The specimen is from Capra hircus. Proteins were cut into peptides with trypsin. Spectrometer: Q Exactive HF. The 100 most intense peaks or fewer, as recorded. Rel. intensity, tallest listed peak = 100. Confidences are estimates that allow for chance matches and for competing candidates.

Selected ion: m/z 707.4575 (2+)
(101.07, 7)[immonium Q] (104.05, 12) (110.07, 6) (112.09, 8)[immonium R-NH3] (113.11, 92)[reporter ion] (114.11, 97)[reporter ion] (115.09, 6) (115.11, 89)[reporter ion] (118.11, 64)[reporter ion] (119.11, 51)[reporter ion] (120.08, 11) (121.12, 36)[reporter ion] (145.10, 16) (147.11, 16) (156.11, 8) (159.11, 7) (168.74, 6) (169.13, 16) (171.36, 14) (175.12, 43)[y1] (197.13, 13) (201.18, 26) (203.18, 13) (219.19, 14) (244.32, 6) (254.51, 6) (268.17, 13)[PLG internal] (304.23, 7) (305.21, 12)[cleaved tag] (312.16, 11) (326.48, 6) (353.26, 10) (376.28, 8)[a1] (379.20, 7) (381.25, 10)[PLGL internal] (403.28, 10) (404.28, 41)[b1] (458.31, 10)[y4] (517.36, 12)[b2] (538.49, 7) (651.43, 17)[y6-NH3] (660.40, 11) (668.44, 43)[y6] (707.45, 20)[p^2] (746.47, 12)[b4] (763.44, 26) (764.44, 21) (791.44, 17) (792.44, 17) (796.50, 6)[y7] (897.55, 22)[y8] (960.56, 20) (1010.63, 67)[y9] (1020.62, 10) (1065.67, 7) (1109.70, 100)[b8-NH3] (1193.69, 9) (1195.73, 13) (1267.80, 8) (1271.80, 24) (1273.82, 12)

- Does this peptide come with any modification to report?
  Yes. Mods: an iTRAQ 8-plex tag on the N-terminus.

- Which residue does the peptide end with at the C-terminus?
  Residue: arginine (R).

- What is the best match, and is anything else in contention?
  #1 [+304.2054]-VLTQPLGLLR | secure, 99%

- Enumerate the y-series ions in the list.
  y1, y4, y6, y7, y8 and y9.

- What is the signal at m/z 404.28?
  The ion at m/z 404.28 is b1, corresponding to the first residue (V), charge 1+.